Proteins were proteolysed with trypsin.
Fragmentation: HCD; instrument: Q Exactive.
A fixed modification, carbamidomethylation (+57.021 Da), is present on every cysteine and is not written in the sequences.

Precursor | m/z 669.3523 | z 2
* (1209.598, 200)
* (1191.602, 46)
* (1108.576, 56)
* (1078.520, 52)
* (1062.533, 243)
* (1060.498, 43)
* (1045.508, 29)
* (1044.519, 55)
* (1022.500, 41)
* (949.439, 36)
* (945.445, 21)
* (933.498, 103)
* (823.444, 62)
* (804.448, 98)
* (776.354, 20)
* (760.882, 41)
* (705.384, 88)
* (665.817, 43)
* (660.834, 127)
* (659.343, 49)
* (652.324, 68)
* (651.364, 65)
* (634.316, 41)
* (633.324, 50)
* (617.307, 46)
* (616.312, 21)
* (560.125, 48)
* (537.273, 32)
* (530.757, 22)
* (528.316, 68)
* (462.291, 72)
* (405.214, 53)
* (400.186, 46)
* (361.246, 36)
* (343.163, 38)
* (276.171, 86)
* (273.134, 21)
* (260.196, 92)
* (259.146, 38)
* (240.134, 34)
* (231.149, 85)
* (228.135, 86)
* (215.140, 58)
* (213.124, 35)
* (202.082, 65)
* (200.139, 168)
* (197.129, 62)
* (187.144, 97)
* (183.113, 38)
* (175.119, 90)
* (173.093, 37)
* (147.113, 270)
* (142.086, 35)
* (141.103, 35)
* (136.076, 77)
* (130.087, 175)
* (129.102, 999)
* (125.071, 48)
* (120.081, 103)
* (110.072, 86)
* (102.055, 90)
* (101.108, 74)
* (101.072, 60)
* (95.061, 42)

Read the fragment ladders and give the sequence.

The 2+ precursor at m/z 669.3523 corresponds to a neutral mass of 1336.690 Da.

The y series goes from the C-terminus, and its starting value is water plus a proton (19.018):
y1 147.113: +128.095 = K
y2 260.196: +113.083 = L/I
y3 361.246: +101.050 = T
y4 462.291: +101.045 = T
y6 705.384: +243.093 = perhaps D + Q, or E + N, or G + W (order unknown)
y7 804.448: +99.064 = V
y8 933.498: +129.050 = E
y9 1062.533: +129.035 = E
y10 1209.598: +147.065 = F
Last y -> MH+ (whole peptide): 128.10 = K

The b ions, taken from the N-terminus, build up from a proton (1.007):
b2 276.171: +275.164 = perhaps F + K (order unknown)
b3 405.214: +129.043 = E
b5 633.324: +228.110 = perhaps D + L/I, or E + V, or M + P (order unknown)
b(n) 1078.520: +445.196 = a gap, left open
b(n) 1191.602: +113.082 = L/I
The whole peptide (MH+ - H2O) lies 128.08 above the last b ion, matching K

Result: KFEEV(243.093 Da)TTLK, incomplete where a mass is shown. L stands for leucine or isoleucine, which have the same mass.

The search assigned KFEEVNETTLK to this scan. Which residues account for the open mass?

NE accounts for the 243.093 gap (calc. 243.086).
The peptide's calculated mass is 1336.687 Da.

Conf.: secure
Assigned peaks:
y(1)+ 147.11
y(2)+ 260.20
y(3)+ 361.25
y(4)+ 462.29
y(6)+ 705.38
y(7)+ 804.45
y(8)+ 933.50
y(9)+ 1062.53
y(10)+ 1209.60
b(2)+ 276.17
b(3)+ 405.21
b(5)+ 633.32
b(9)+ 1078.52
b(10)+ 1191.60
y(1)-H2O+ 129.10
y(1)-NH3+ 130.09
y(9)-H2O+ 1044.52
y(9)-NH3+ 1045.51
b(2)-NH3+ 259.15
b(9)-H2O+ 1060.50
b(9)-H2O++ 530.76
a(1)+ 101.11
precursor-NH3++ 660.83
int TL-CO 187.14
int TL-H2O 197.13
int TL 215.14
int EVN 343.16
E immonium 102.06
F immonium 120.08